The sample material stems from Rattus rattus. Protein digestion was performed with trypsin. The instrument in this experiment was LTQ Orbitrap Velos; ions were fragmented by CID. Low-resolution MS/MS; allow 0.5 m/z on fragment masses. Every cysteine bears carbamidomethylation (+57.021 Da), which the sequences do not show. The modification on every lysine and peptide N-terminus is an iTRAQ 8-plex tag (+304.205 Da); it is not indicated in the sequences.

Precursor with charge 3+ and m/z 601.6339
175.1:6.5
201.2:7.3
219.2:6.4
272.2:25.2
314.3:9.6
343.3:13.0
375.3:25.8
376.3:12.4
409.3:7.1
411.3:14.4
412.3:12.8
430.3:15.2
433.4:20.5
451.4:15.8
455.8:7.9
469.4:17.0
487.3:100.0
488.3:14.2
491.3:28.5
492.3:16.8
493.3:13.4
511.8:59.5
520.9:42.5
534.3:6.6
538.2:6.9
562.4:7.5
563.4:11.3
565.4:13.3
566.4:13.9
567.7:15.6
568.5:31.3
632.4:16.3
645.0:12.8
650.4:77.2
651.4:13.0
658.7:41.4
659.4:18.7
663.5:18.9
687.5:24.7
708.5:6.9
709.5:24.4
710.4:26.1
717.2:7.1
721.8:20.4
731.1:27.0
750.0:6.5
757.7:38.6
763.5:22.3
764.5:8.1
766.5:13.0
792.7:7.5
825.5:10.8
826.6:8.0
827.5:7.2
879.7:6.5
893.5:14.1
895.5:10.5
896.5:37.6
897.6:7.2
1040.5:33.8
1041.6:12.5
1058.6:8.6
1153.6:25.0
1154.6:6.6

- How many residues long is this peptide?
  A total of 13 residues.

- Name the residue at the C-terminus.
  Arginine, R.

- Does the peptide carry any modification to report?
  Yep: oxidation on M6.

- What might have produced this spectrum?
  QTETEM(+15.99)LYGSAPR - 99%

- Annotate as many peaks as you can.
  175.1 y1, 272.2 y2, 343.3 y3, 430.3 y4, 433.4 b1, 455.8 y8^2, 469.4 y5-H2O, 487.3 y5, 488.3 y5 iso1, 534.3 b2, 568.5 b7-H2O^2, 632.4 y6-H2O, 650.4 y6, 651.4 y6 iso1, 658.7 b8^2, 663.5 b3, 687.5 b9^2, 731.1 b10^2, 757.7 b11-H2O^2, 763.5 y7, 766.5 b11^2, 893.5 b5, 1040.5 b6, 1041.6 b6 iso1, 1153.6 b7, 1154.6 b7 iso1

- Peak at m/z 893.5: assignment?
  For m/z 893.5, the assignment is b5: the first 5 residues (QTETE), charge 1+.

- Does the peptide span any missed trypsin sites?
  No missed cleavages.

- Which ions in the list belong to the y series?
  y1, y2, y3, y4, y5, y6, y7 and y8.